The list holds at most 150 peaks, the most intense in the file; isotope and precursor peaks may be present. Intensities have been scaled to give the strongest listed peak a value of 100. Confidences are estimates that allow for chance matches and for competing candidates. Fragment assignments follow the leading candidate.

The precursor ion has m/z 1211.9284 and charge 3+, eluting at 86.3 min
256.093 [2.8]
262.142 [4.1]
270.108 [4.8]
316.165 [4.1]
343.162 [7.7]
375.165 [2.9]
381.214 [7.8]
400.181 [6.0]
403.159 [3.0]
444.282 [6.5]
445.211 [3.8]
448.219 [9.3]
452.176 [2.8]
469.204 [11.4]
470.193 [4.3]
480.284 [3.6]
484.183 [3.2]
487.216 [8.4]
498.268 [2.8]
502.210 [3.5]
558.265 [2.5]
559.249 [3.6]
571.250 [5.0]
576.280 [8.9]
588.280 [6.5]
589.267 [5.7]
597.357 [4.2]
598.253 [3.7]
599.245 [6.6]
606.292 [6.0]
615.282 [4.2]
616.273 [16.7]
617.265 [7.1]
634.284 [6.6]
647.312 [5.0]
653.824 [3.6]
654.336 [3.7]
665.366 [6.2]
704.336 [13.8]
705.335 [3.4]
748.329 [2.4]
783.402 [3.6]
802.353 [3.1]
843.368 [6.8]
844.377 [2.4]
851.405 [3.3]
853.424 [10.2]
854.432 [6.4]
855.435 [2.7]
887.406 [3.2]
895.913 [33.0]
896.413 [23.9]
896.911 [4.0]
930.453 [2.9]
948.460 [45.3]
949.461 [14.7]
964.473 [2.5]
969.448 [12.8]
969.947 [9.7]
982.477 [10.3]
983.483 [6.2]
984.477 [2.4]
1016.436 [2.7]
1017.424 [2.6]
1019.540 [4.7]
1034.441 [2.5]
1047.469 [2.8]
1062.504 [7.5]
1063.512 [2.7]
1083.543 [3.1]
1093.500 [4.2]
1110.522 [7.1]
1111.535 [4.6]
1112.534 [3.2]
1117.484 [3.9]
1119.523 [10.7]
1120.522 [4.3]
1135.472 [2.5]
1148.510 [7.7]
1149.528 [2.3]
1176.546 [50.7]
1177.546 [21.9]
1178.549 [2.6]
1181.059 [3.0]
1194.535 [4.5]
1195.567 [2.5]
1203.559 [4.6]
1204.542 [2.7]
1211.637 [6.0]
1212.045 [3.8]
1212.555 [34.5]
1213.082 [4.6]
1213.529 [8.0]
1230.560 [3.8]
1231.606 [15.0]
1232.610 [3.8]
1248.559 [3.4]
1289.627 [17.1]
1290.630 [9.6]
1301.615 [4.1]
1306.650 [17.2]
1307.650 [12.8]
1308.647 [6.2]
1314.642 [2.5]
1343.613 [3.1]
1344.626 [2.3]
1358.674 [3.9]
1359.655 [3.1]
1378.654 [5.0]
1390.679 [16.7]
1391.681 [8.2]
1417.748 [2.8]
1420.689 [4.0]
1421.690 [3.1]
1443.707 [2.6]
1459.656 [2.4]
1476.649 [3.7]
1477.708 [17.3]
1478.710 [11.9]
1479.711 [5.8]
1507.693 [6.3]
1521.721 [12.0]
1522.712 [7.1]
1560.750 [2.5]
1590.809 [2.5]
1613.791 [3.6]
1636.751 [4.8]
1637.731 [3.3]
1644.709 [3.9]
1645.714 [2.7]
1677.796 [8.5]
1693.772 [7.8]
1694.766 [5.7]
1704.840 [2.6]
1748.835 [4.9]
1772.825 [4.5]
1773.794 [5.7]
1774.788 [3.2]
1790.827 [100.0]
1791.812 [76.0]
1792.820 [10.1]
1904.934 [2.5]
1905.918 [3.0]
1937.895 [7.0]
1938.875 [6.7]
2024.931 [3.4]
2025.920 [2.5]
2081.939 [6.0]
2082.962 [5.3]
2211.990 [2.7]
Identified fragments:
ion	m/z
y3	381.214
y4	480.284
b6	498.268
y12++	653.824
y6	665.366
b9	783.402
y8	853.424
y8 isotope	854.432
y8 2nd isotope	855.435
y9	982.477
y9 isotope	983.483
b12	1083.543
y10-NH3	1093.500
y10	1110.522
y10 isotope	1111.535
y10 2nd isotope	1112.534
y12-NH3	1289.627
y12-NH3 isotope	1290.630
y12	1306.650
y12 isotope	1307.650
y12 2nd isotope	1308.647
b14	1358.674
y26++	1390.679
y13	1420.689
y13 isotope	1421.690
y14	1477.708
y14 isotope	1478.710
y14 2nd isotope	1479.711
y15	1590.809
y16	1704.840
y18	1904.934
Peptide call: IGAQGAVGEAQTQFGQSVAENIGNPVQEGMGQVFSK 0.90
Molecular formula: C155H245N45O54S
Explained intensity: 19%
Bonds covered: 17 of 35
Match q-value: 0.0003
Further peaks fit a co-eluting peptide: NVEGSFPGDMTIGGNPFGAQWDK/2 at m/z 1212.55, with y2 262.142, b3 343.162, b4 400.181, y3 448.219, b5 487.216, y4 576.280, b6 634.284, y5 647.312, y6 704.336, y7 851.405, y8 948.460, y9 1062.504, y10 1119.523, b11 1135.472, y11 1176.546, b12 1248.559, b15 1476.649, y14 1521.721, y15 1636.751, y16 1693.772, y17 1790.827, y18 1937.895, y19 2024.931, y20 2081.939

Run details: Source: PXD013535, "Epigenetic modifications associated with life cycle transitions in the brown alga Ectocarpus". The material is from Ectocarpus siliculosus. Conditions of this sample: strain: Ec32; material: histones from isolated nuclei; extract: acid-extracted histones, SDS-PAGE gel band, protease digest. Cleaved with trypsin. MS2 spectra: HCD, acquired on Q Exactive HF-X.